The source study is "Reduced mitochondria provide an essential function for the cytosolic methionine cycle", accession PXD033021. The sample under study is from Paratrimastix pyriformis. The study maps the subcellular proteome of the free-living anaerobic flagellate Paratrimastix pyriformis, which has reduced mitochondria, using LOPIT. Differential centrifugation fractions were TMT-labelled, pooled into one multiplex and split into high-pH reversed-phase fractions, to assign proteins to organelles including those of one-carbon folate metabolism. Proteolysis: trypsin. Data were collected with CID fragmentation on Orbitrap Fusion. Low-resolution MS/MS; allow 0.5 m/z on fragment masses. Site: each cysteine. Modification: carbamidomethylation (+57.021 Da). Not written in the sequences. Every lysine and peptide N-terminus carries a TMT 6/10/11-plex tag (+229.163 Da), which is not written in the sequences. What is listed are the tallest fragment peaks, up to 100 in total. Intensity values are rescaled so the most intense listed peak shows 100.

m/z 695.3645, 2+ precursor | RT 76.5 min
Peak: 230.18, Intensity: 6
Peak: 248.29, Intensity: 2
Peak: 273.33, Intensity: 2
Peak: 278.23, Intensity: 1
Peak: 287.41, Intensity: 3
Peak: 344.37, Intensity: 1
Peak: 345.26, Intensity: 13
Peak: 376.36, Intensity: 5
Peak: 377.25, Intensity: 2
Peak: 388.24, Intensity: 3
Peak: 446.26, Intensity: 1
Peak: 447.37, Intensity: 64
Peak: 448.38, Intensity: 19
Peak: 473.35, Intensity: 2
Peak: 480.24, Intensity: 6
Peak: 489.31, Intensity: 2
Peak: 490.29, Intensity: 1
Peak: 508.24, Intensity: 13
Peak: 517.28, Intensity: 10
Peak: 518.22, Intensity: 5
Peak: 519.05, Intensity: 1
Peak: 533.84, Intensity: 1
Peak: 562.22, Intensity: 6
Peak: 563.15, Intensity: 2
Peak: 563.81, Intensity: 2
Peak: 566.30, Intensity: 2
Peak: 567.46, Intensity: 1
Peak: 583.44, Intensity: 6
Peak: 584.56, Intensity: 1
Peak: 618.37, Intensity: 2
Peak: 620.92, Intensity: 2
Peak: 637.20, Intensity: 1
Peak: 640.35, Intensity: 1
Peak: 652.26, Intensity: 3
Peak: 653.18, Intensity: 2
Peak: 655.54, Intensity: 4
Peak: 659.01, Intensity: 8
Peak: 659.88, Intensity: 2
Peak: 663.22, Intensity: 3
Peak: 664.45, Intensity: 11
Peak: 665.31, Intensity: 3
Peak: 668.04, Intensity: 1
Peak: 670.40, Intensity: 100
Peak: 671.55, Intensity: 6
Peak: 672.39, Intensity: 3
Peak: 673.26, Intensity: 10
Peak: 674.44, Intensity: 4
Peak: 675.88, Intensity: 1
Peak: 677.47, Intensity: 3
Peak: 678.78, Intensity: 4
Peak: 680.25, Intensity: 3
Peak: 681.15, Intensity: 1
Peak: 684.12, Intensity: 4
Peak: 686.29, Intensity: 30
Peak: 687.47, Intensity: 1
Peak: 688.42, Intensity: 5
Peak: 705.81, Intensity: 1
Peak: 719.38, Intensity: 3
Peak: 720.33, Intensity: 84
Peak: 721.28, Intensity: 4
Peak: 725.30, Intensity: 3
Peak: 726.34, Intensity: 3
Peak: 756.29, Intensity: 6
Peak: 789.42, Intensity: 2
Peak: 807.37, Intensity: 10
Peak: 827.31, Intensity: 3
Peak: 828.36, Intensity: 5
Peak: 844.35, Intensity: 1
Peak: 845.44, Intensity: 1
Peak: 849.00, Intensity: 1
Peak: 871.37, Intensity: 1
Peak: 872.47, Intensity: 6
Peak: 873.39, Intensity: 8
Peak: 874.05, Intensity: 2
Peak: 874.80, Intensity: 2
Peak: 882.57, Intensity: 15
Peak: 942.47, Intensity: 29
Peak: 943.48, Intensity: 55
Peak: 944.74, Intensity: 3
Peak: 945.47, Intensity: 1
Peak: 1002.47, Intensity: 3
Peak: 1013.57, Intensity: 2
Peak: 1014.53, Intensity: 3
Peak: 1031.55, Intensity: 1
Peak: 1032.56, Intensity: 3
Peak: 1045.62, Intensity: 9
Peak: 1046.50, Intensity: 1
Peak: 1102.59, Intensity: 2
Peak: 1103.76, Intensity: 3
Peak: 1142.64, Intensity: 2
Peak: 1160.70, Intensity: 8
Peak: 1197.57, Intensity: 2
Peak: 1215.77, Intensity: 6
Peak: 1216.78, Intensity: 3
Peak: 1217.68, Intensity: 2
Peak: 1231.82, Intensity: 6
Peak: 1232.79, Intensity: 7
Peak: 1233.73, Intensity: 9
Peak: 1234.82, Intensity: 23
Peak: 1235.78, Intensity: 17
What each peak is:
m/z 583.44: y5
m/z 670.40: y6 +S
m/z 882.57: y8 +PD
m/z 1045.62: y9 +Y
m/z 345.26: b1 +D
m/z 508.24: b2 +Y
m/z 720.33: b4 +PD
m/z 807.37: b5 +S
m/z 1102.59: b8 +PPT
m/z 1215.77: b9 +L
m/z 566.30: y5-NH3
m/z 480.24: a2
m/z 686.29: precursor-H2O(2+)
m/z 584.56: y5+i
m/z 671.55: y6+i
m/z 721.28: b4+i
m/z 1046.50: y9+i
m/z 1216.78: b9+i
Candidate: DYPDSPPTLR (confidence 0.99)
Modified residues: only the fixed ones
Molecular formula: C59[13C]4H97N14[15N]O20
Explained intensity: 41%
Backbone bonds with an ion: 6 of 9
Organism: Paratrimastix pyriformis
Peptide ends: one end was not made by the enzyme